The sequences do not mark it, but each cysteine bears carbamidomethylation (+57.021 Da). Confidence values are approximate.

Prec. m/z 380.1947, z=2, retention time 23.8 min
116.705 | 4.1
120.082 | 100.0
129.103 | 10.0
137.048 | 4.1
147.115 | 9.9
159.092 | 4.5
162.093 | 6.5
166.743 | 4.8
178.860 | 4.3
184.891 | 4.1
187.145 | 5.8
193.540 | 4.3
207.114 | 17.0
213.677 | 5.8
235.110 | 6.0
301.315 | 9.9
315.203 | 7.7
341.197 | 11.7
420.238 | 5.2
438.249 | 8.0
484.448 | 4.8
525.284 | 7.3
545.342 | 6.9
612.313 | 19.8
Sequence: FSSPHGK
Posterior probability: 99%
Alternative assignments: none found
Modifications: none | Intensity explained: 72% | Bond coverage: 5 of 6 | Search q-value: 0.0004 | Organism: Homo sapiens | Specificity: one end was not made by the enzyme | Stretches of unproven order: H5-G6
Annotated peaks: 120.08 -> imm F, 129.10 -> y1-H2O, 147.12 -> y1, 207.11 -> a2, 235.11 -> b2, 341.20 -> y3, 420.24 -> y4-H2O, 438.25 -> y4, 525.28 -> y5, 612.31 -> y6

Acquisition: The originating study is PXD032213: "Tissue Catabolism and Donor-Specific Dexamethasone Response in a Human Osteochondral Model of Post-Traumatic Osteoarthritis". The sample analysed here came from Homo sapiens. Sample details: material: explant culture medium; clinical group: normal (Collins grade 0-1); treatment: no treatment; time: pooled medium days 3-21; medium: low-glucose phenol red-free DMEM. Peptides were produced with trypsin as the protease. Fragment spectra were generated by HCD and measured on Q Exactive HF-X.